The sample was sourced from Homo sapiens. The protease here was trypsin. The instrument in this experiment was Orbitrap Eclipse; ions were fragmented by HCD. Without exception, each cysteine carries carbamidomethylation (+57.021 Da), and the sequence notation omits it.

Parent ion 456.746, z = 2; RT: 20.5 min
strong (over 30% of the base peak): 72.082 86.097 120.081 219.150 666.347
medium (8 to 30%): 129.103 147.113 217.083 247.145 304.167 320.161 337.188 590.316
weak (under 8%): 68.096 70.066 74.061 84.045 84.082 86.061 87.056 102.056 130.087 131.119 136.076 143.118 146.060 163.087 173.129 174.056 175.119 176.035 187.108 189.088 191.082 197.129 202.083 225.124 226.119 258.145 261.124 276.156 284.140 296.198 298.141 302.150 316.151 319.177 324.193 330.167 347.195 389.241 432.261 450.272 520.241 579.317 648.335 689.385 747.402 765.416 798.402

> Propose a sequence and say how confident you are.
FVSELW(kyn)K
Confidence: 0.90

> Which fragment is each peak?
imm(V) 72.082
imm(E-18) 84.045
imm(K-17) 84.082
imm(L/I) 86.097
imm(E) 102.056
imm(F) 120.081
y1-18 129.103
y1-17 130.087
y1 147.113
internal-VS 187.108
internal-SE-28 189.088
internal-SE 217.083
a2 219.150
b2 247.145
internal-VSE-18 298.141
internal-LW(kyn) 304.167
internal-VSE 316.151
y2-18 319.177
y2-17 320.161
internal-SEL 330.167
y2 337.188
y3-18 432.261
y3 450.272
internal-SELW(kyn) 520.241
y4 579.317
y5-18 648.335
y5 666.347
y6-18 747.402
y6 765.416

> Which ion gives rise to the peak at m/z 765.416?
m/z 765.416 is y6: the last 6 residues (VSELWK), charge 1+.

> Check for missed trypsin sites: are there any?
Missed cleavages: none.